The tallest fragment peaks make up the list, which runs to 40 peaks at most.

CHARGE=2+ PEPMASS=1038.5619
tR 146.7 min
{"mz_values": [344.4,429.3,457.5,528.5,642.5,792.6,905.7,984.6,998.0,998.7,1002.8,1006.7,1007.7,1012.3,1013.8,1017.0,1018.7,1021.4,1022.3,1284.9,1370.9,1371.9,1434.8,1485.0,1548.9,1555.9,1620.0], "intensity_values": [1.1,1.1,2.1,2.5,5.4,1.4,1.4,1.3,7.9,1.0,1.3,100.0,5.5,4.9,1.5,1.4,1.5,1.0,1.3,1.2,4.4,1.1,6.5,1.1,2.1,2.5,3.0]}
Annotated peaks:
344.4: b1
457.5: b2
528.5: b3
642.5: b4
792.6: y7
1284.9: b10
1371.9: b11
1434.8: y13
1548.9: y14
1620.0: y15
Candidates:
1) [TMT6plex]-NIANPTAM[Oxidation]LLSATNMLR, probability 0.90
Modifications: a TMT 6/10/11-plex tag on the N-terminus and oxidation on M8; Chemical formula: C85[13C]4H155N24[15N]O27S2; Theoretical neutral mass: 2075.1070 Da; Precursor mass error: +1.1 ppm; Measured neutral mass: 2075.109 Da

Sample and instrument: Sample species: Mus musculus. Sample details: strain: Diversity Outbred; material: heart; mixed in run: 10 mice of ages 6, 12 and 18 months, both sexes. For digestion, trypsin was used. Spectra were recorded on Orbitrap Fusion using CID fragmentation. Low-resolution MS/MS; allow 0.5 m/z on fragment masses.